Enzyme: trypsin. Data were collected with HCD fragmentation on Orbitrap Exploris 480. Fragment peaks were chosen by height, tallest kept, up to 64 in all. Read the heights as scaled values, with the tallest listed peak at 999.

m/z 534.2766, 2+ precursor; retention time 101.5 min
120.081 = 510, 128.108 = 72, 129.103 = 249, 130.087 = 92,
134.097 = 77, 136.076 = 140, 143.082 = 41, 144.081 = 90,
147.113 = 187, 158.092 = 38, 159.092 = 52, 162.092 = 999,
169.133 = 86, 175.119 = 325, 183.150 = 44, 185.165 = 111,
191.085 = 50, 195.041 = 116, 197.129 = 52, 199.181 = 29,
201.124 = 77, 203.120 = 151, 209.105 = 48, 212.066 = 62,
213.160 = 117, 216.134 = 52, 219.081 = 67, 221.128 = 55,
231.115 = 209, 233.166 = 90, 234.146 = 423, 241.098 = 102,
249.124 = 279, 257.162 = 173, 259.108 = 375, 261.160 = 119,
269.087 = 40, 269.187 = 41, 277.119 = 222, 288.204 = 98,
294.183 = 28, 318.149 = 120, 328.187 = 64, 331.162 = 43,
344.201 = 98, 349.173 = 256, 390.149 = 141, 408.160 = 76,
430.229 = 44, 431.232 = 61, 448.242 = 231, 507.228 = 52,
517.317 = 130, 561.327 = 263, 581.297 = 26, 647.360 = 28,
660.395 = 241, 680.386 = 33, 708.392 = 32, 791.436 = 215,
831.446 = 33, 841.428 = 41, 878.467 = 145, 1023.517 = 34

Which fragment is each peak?
mz,ion
147.11,y1 +K
234.15,y2 +S
349.17,y3 +D
448.24,y4 +V
561.33,y5 +I
660.40,y6 +V
791.44,y7 +M
878.47,y8 +S
277.12,b2 +[Acetyl]-FS
408.16,b3 +M
507.23,b4 +V
129.10,y1-H2O
130.09,y1-NH3
216.13,y2-H2O
331.16,y3-H2O
430.23,y4-H2O
259.11,b2-H2O
390.15,b3-H2O
162.09,a1
249.12,a2
185.17,int. VI-CO
191.09,int. SM-CO
203.12,int. MV-CO
213.16,int. VI
219.08,int. SM
231.12,int. MV
318.15,int. SMV
328.19,int. IVD
344.20,int. MVI
431.23,int. SMVI
120.08,imm. F

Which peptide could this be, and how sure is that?
[Acetyl]-FSMVIVDSK 0.90

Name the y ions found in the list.
y1, y2, y3, y4, y5, y6, y7 and y8.

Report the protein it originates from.
Peroxiredoxin-5 (732921, Q1HQ45), residues 156 to 164.

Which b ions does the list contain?
b2, b3 and b4.